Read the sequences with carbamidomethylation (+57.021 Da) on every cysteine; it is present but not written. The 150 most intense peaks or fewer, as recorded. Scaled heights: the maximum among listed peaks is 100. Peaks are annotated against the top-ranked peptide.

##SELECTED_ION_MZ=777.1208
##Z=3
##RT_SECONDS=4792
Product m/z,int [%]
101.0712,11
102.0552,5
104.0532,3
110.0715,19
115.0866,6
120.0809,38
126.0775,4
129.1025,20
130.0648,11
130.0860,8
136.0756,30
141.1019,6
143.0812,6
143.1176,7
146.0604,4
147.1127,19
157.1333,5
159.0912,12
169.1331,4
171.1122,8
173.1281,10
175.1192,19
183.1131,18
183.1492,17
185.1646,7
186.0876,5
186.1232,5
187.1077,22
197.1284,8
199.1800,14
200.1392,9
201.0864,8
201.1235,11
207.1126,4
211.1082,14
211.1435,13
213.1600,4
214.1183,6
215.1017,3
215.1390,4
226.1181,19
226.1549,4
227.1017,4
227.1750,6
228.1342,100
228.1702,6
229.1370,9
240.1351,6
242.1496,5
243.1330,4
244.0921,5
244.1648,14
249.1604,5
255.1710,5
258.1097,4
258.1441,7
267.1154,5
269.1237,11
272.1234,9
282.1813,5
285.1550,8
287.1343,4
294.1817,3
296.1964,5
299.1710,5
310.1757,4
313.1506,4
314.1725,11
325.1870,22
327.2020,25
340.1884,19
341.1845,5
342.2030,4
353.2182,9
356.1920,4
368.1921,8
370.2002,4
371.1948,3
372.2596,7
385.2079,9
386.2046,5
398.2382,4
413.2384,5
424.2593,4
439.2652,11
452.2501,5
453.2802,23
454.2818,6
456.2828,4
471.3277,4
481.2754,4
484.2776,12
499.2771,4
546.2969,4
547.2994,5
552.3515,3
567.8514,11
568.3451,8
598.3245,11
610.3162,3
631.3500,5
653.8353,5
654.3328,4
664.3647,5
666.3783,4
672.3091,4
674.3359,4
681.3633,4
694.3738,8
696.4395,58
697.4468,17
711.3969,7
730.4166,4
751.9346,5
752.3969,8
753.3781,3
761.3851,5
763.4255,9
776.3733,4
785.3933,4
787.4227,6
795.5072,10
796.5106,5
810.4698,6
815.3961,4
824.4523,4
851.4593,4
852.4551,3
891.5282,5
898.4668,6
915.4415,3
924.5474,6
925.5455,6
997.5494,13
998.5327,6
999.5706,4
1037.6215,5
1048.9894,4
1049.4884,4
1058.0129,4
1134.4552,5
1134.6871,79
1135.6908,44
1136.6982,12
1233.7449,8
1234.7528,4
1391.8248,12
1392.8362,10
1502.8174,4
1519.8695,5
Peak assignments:
147.11	y(1) +K
244.16	y(2) +P
372.26	y(3) +K
471.33	y(4) +V
696.44	y(6) +PQ
795.51	y(7) +V
924.55	y(8) +E
1134.69	y(10) +PL
567.85	y(10)²⁺
1233.74	y(11) +V
1391.82	y(13) +GT
1519.87	y(14) +Q
228.13	b(2) +LN
327.20	b(3) +V
398.24	b(4) +A
598.32	b(6) +AE
711.40	b(7) +L
810.47	b(8) +V
129.10	y(1)-H2O
130.09	y(1)-NH3
226.15	y(2)-H2O
751.93	y(14)-NH3²⁺
211.11	b(2)-NH3
310.18	b(3)-NH3
452.25	b(5)-NH3
694.37	b(7)-NH3
200.14	a(2)
240.14	internal-GTV-H2O
242.15	internal-VAA
258.14	internal-GTV
269.12	internal-QGT-H2O
272.12	internal-AAE
285.16	internal-NVA
287.13	internal-QGT
314.17	internal-AEL
325.19	internal-VPQ
340.19	internal-PLE
342.20	internal-ELV
356.19	internal-NVAA
371.19	internal-VAAE
385.21	internal-AAEL
386.20	internal-VQGT
413.24	internal-AELV
453.28	internal-PQVK
664.36	internal-PLEVPQ
101.07	immonium Q
102.06	immonium E
229.14	b(2) M+1
454.28	internal-PQVK M+1
697.45	y(6) M+1
796.51	y(7) M+1
925.55	y(8) M+1
1135.69	y(10) M+1
1136.70	y(10) M+2
1234.75	y(11) M+1
1392.84	y(13) M+1
Top candidate: LNVAAELVQGTVPLEVPQVKPK, 99%
Modifications: none
Mass error: -0.5 ppm
Share of listed intensity explained: 53%
Protein: Cell death regulator Aven (AVEN, Q9NQS1)
Order taken from the database: L1-N2, A5-E6, G10-T11, P13-L14, P17-Q18

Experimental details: Sample organism: Homo sapiens. Experimental condition: strain: VCaP; material: prostate cancer cell line. Enzyme used for proteolysis: trypsin. Tandem mass spectra were obtained on Q Exactive Plus by means of HCD fragmentation.